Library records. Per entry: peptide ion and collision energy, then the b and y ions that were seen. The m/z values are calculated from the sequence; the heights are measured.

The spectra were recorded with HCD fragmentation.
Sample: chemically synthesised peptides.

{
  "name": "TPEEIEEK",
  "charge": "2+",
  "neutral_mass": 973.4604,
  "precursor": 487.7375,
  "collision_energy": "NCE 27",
  "Mz": [437.214,776.367,276.155,199.108,873.420,647.325,518.282,147.113,699.320,405.198,457.193,328.150,570.277,828.362,388.687,259.645],
  "h": [100.0,16.4,9.2,8.4,7.5,7.0,4.4,3.8,3.4,3.2,2.9,2.1,1.9,1.0,0.5,0.2],
  "assignment": ["y7^2","y6","y2","b2","y7","y5","y4","y1","b6","y3","b4","b3","b5","b7","y6^2","y4^2"]
}

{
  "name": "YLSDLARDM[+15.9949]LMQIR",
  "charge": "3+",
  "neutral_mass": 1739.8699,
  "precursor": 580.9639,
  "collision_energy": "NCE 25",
  "Mz": [732.869,575.297,277.155,789.411,689.352,631.839,364.187,539.778,175.119,416.262,479.214],
  "h": [100.0,13.0,11.9,9.9,6.3,5.9,0.7,0.7,0.5,0.4,0.4],
  "assignment": ["y12^2","y9^2","b2","y13^2","y11^2","y10^2","b3","y8^2","y1","y3","b4"]
}

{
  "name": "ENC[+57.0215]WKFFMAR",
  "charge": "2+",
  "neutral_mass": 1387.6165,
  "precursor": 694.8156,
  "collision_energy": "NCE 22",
  "Mz": [630.294,671.333,573.273,799.428,404.123,985.508,524.265,377.197,590.203,246.156,175.119],
  "h": [100.0,89.5,54.4,42.0,31.4,28.9,28.0,20.8,19.4,16.8,13.6],
  "assignment": ["y9^2","y5","y8^2","y6","b3","y7","y4","y3","b4","y2","y1"]
}

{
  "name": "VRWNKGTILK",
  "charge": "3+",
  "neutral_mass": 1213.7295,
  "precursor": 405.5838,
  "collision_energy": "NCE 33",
  "Mz": [147.113,260.197,556.299,531.350,187.144,256.177,421.735,684.394,371.211,442.256,842.463,373.281,474.329,741.415,955.547,659.445,330.226],
  "h": [100.0,36.4,28.5,27.4,18.4,17.8,13.1,12.4,11.8,10.7,9.9,9.1,6.0,4.8,4.7,3.2,3.1],
  "assignment": ["y1","y2","b4","y5","y3^2","b2","b7^2","b5","b6^2","b3","b7","y3","y4","b6","b8","y6","y6^2"]
}

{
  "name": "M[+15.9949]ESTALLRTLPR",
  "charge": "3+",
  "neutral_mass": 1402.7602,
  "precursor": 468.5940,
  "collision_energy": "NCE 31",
  "Mz": [564.348,628.870,520.832,470.309,434.790,272.172,378.248,277.085,175.119,486.303,321.706,385.256],
  "h": [100.0,36.5,35.8,30.2,23.6,20.3,11.4,7.1,6.7,6.1,5.0,1.4],
  "assignment": ["y10^2","y11^2","y9^2","y8^2","y7^2","y2","y6^2","b2","y1","y4","y5^2","y3"]
}

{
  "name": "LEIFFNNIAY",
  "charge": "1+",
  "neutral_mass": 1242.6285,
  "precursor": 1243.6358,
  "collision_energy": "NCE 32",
  "Mz": [243.134,356.218,878.441,503.286,650.355,764.398,991.525,366.202,253.118,182.081],
  "h": [100.0,98.5,37.1,36.1,18.7,17.4,16.4,5.3,3.3,2.5],
  "assignment": ["b2","b3","b7","b4","b5","b6","b8","y3","y2","y1"]
}

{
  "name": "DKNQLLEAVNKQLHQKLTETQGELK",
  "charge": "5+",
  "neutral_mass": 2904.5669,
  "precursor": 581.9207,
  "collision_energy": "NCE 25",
  "Mz": [732.066,689.052,599.315,769.760,486.231,665.372,260.197,300.161,446.261,632.350,712.399,574.320,675.367,421.224,356.703,338.187,701.395,744.410,841.441,244.129,706.381,147.113,637.851,807.455,456.743,544.634,243.619],
  "h": [100.0,57.3,43.6,41.4,23.7,23.3,18.6,15.7,14.6,12.8,11.0,9.3,7.3,7.1,6.9,4.9,4.9,4.7,4.4,4.2,4.2,3.7,3.7,3.5,2.9,2.8,2.0],
  "assignment": ["y19^3","y18^3","b5","y20^3","b4","y17^3","y2","b5^2","y4","y16^3","b6","y5","y6","b7^2","b6^2","y6^2","b18^3","b19^3","b7","b2","y12^2","y1","y11^2","y21^3","b8^2","b14^3","b4^2"]
}

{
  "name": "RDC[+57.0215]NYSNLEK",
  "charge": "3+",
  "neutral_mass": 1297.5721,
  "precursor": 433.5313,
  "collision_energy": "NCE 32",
  "Mz": [546.209,590.314,147.113,272.135,432.166,503.282,753.378,276.155,389.239,216.587],
  "h": [100.0,84.1,66.1,53.5,43.1,32.8,30.2,27.6,22.2,8.9],
  "assignment": ["b4","y5","y1","b2","b3","y4","y6","y2","y3","b3^2"]
}

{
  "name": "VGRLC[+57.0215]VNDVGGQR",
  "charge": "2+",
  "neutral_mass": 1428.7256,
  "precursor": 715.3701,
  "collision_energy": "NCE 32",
  "Mz": [516.289,914.451,175.119,1004.458,1117.542,745.359,844.427,313.198],
  "h": [100.0,98.8,37.8,21.2,17.0,16.8,14.1,12.5],
  "assignment": ["y5","b8","y1","y9","y10","y7","y8","b3"]
}

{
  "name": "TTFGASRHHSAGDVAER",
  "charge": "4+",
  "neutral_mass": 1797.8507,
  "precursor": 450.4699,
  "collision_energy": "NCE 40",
  "Mz": [725.351,375.199,474.267,175.119,646.315,717.353,804.385,304.162,203.103,696.840,661.321,483.903,589.294,941.444,441.217],
  "h": [100.0,68.3,66.4,58.0,56.7,53.4,48.6,21.0,19.6,15.8,12.5,11.5,11.3,9.9,9.1],
  "assignment": ["y14^2","y3","y4","y1","y6","y7","y8","y2","b2","y13^2","y12^2","y14^3","y5","y9","y12^3"]
}

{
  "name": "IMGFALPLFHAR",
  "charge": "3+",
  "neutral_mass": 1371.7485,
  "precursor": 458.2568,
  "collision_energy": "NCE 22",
  "Mz": [740.420,564.819,370.714,630.340,245.132,427.256,462.774,530.283,853.504,520.259,924.541,536.309,383.215,643.367,302.153,633.343,246.156,449.222,175.119,730.396,265.645,843.480,192.111,322.187],
  "h": [100.0,70.1,39.9,28.0,20.9,12.7,9.7,8.7,7.1,6.6,6.2,6.1,5.2,5.0,4.6,2.2,1.6,1.1,0.9,0.9,0.8,0.6,0.5,0.3],
  "assignment": ["y6","y10^2","y6^2","y11^2","b2","y7^2","y8^2","y4","y7","b5","y8","y9^2","y3","y5","b3","b6","y2","b4","y1","b7","y4^2","b8","y3^2","y5^2"]
}

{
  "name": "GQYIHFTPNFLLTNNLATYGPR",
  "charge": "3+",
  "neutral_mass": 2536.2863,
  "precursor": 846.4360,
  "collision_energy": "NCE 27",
  "Mz": [664.341,1106.559,603.291,1005.511,593.304,1219.643,1205.574,847.410,659.833,891.468,777.425,329.193,1318.658,1058.505,492.257,529.756,272.172,746.362,1431.742,1332.727,349.151,766.898,553.783,610.325,186.087],
  "h": [100.0,97.9,77.2,72.2,53.9,53.1,50.1,48.3,44.5,41.7,41.4,39.9,38.8,35.4,28.8,22.1,20.5,17.4,15.8,15.6,15.2,10.7,10.2,9.9,9.9],
  "assignment": ["y6","y10","b10^2","y9","y5","y11","b10","b7","b11^2","y8","y7","y3","b11","b9","y4","b9^2","y2","b6","b12","y12","b3","b13^2","y10^2","y11^2","b2"]
}

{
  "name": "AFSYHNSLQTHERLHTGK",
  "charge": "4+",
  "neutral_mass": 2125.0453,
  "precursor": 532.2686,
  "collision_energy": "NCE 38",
  "Mz": [553.289,760.900,305.182,204.134,829.430,703.879,147.113,219.113,636.654,840.469,977.528,1078.575,539.791,489.267,442.241,603.821,660.363,711.426,607.643,685.677,1206.634,555.325,807.342,606.267,306.145,1406.750,910.961,1319.718,911.443,708.321,1520.793,420.738,562.278,356.217],
  "h": [100.0,83.2,58.5,44.4,33.4,33.2,33.0,25.1,24.1,23.9,21.7,21.5,19.2,16.0,14.9,14.6,13.9,13.8,11.7,10.3,8.9,7.4,6.4,5.5,5.0,4.9,4.3,3.5,3.1,2.5,2.5,2.2,2.1,2.1],
  "assignment": ["y14^3","y13^2","y3","y2","y14^2","y12^2","y1","b2","y16^3","y7","y8","y9","y9^2","y8^2","y4","y10^2","y11^2","y6","y15^3","y17^3","y10","y5","b7","b5","b3","y12","y15^2","y11","b15^2","b12^2","y13","y7^2","b14^3","y6^2"]
}